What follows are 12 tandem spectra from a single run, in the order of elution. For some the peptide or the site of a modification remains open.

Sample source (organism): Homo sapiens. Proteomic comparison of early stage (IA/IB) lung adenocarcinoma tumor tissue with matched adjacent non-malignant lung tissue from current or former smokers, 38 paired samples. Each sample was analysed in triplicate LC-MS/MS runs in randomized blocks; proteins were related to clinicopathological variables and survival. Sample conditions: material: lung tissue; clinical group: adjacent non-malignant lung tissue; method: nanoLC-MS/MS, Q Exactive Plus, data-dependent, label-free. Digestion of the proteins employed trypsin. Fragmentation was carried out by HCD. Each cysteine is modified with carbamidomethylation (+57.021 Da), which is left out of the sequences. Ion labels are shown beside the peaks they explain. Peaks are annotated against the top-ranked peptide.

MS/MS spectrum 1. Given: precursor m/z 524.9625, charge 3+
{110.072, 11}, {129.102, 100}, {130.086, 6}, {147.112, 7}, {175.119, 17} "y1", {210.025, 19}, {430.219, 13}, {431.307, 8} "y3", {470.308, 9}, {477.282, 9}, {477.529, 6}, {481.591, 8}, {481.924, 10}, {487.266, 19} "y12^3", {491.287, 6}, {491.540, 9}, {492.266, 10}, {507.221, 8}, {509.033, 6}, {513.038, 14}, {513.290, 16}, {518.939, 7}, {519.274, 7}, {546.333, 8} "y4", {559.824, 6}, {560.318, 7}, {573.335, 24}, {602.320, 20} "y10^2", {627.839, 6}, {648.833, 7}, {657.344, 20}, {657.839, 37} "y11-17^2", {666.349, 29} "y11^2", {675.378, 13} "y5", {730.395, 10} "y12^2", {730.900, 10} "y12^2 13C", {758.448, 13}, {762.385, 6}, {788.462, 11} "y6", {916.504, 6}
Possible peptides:
1. IKQSAEQLEDKKR (prob. 0.99)

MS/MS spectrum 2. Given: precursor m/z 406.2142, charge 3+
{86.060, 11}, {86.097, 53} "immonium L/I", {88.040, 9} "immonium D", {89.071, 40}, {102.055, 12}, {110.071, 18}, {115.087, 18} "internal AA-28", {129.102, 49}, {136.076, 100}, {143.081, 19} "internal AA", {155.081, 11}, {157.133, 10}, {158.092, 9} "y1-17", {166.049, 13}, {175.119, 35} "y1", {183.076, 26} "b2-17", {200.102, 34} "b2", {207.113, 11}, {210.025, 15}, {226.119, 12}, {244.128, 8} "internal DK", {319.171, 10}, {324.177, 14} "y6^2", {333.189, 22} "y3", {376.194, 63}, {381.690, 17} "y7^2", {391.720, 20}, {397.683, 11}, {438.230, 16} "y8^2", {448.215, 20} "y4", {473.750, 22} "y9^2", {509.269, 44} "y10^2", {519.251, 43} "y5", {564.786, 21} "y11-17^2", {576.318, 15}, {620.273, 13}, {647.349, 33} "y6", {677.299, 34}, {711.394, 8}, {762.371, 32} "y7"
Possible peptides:
1. AQAALDKAN(+0.98)ASR (prob. 0.99)

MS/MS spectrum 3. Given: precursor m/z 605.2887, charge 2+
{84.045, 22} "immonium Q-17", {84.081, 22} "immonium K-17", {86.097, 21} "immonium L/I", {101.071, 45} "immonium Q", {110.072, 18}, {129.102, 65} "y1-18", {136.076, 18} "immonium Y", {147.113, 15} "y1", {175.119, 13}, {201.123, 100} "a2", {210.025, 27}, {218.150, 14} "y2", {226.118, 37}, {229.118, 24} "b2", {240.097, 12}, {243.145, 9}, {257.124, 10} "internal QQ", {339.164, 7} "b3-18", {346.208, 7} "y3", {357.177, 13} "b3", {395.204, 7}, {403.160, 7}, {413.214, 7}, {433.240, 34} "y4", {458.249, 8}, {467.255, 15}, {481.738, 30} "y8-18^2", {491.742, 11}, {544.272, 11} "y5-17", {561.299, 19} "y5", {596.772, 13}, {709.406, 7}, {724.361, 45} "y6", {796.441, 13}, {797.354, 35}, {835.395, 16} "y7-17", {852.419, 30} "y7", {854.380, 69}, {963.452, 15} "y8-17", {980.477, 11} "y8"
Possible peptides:
1. DLQQYQSQAK via the M+1 peak (prob. 0.90)

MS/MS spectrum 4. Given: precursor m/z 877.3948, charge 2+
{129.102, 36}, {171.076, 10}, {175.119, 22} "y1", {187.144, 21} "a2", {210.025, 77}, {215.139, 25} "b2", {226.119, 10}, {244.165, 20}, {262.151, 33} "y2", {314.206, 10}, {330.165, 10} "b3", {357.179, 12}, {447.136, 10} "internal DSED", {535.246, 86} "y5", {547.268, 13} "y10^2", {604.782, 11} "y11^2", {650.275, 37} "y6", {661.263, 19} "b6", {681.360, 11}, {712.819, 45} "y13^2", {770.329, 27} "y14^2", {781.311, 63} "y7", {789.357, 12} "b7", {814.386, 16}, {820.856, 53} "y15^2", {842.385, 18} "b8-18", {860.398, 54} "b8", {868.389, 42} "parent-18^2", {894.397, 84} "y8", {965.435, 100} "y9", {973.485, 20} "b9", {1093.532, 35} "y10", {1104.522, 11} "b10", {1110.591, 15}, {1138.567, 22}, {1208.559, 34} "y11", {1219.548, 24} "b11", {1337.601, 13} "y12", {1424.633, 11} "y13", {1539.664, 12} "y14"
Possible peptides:
1. ITDSEDKALMN(+0.98)GSESR (prob. 0.90)

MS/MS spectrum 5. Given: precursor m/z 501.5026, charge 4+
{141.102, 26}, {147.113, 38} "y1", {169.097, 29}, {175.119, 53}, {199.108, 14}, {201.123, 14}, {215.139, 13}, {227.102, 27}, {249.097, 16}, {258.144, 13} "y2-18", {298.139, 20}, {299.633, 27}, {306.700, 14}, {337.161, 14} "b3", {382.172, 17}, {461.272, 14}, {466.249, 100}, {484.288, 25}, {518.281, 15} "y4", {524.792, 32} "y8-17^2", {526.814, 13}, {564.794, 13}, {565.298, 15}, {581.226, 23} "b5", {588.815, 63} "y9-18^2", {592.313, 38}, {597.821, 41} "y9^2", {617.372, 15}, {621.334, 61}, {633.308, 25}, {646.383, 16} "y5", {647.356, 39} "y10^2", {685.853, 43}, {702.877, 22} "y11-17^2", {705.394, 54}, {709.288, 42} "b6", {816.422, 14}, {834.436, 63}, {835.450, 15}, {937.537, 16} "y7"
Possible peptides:
1. AQHEDQVEQYKKELEK via the M+1 peak (prob. 0.90)

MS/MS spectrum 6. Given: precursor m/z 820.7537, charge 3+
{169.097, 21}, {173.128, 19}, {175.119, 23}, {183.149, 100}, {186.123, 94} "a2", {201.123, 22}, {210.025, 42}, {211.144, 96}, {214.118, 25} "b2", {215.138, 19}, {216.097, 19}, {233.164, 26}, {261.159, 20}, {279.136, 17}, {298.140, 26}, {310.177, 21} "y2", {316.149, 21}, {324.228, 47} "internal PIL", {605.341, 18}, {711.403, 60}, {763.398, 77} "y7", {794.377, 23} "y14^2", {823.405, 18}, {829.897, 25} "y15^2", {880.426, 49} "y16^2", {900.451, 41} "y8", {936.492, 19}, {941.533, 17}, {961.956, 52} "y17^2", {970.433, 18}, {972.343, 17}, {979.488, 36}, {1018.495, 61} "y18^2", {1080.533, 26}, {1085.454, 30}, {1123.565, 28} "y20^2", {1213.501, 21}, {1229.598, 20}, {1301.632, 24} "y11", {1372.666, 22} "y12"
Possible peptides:
1. NVPILYTASQACLQHPDVAAYK via the M+1 peak (prob. 0.90)

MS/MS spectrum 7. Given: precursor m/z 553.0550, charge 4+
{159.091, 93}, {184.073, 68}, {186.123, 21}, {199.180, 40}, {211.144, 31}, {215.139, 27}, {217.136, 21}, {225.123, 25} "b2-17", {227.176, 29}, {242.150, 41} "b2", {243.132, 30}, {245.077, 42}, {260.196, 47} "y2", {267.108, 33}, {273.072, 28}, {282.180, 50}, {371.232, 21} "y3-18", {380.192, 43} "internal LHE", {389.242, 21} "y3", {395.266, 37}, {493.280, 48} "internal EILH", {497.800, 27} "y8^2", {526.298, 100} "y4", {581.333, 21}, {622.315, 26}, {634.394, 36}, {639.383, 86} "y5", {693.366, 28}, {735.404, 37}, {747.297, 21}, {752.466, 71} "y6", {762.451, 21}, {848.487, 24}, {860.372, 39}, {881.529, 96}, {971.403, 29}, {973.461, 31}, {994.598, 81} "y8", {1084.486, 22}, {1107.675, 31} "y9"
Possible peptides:
1. IQDEENKMLLLEILHEIK via the M+1 peak (prob. 0.90)

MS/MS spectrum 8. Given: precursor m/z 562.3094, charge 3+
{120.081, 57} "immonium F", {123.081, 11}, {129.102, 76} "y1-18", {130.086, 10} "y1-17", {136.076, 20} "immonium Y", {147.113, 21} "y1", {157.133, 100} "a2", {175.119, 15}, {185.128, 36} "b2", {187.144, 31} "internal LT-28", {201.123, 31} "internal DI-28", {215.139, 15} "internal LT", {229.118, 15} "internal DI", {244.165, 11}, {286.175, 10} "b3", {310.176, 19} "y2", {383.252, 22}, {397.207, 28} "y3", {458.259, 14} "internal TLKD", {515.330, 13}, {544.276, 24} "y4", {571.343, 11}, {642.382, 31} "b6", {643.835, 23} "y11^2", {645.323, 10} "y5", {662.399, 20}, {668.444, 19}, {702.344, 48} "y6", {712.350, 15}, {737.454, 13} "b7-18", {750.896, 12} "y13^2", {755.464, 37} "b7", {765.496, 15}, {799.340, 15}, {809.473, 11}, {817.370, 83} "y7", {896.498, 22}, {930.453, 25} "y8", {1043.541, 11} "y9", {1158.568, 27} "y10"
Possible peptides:
1. ALTLKDILN(+0.98)GTFSYK (prob. 0.99)

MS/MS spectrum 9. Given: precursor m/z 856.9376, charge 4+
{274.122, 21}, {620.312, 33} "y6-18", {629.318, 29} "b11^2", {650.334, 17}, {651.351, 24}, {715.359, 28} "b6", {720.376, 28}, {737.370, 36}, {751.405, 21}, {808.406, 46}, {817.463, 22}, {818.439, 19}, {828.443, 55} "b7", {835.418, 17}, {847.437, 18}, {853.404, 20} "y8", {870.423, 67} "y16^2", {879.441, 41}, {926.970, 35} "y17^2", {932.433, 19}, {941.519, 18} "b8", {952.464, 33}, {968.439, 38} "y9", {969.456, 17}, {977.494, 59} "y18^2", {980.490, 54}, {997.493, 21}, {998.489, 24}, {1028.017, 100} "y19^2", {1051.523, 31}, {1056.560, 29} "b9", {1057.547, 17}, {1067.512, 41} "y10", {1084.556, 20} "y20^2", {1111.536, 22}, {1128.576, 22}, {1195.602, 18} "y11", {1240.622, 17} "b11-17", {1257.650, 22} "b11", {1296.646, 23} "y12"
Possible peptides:
1. ITEKQDILN(+0.98)NSLTTLSQDITKVDQSTTSMAK (prob. 0.85)

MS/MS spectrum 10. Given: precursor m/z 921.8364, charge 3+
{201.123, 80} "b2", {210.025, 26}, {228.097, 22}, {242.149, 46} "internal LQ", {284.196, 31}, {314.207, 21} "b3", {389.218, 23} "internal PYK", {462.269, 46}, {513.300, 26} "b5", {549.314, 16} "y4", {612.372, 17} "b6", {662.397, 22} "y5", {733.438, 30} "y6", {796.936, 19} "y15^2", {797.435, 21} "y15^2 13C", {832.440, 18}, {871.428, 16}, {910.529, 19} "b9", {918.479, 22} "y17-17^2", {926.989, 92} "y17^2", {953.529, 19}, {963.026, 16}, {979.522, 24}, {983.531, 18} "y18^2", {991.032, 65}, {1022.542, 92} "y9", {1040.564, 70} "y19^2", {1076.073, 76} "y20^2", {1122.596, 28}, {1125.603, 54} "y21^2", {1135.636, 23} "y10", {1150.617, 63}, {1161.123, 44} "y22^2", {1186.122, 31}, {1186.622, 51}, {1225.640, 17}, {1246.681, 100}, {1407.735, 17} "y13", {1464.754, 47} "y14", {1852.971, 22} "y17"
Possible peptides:
1. SLLQAVANLPYKGGNTLTGMALNFIR via the M+1 peak (prob. 0.90)

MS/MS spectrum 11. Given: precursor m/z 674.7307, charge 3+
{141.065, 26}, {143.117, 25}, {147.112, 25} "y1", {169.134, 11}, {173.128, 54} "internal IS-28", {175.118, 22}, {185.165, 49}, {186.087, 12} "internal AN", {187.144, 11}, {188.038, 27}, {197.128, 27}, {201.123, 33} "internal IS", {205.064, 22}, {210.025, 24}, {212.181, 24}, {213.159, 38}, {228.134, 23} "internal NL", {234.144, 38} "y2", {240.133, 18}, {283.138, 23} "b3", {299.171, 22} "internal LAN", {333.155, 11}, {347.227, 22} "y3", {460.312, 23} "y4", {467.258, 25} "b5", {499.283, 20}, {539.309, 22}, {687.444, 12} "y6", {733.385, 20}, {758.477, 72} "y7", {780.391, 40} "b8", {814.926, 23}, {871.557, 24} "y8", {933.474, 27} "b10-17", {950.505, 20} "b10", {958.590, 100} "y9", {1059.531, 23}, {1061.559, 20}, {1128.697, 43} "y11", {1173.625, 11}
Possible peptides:
1. GPQLAAQNLGISLANLLLSK via the M+1 peak (prob. 0.90)

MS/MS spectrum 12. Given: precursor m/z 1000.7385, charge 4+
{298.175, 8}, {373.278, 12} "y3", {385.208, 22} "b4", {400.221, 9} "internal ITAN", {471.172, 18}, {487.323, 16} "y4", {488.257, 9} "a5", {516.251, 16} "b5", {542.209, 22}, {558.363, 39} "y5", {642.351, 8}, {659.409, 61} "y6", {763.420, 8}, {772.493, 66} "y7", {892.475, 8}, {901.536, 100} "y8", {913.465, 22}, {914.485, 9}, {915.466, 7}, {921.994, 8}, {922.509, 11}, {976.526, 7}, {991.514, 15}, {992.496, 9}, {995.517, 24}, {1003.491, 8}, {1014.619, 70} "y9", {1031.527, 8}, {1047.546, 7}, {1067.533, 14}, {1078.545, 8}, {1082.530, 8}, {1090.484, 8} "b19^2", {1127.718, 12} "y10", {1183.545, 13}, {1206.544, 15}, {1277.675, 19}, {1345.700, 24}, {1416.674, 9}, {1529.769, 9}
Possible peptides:
1. DVLGMAQDEMAQAFEDWNKTELDSFLIEITANILK via the M+1 peak (prob. 0.40)
2. DVLGMAQDEMAQAFEDWN(+0.98)KTELDSFLIEITANILK (prob. 0.20)
3. DVLGMAQDEMAQ(+0.98)AFEDWNKTELDSFLIEITANILK (prob. 0.15)
4. DVLGMAQ(+0.98)DEMAQAFEDWNKTELDSFLIEITANILK (prob. 0.15)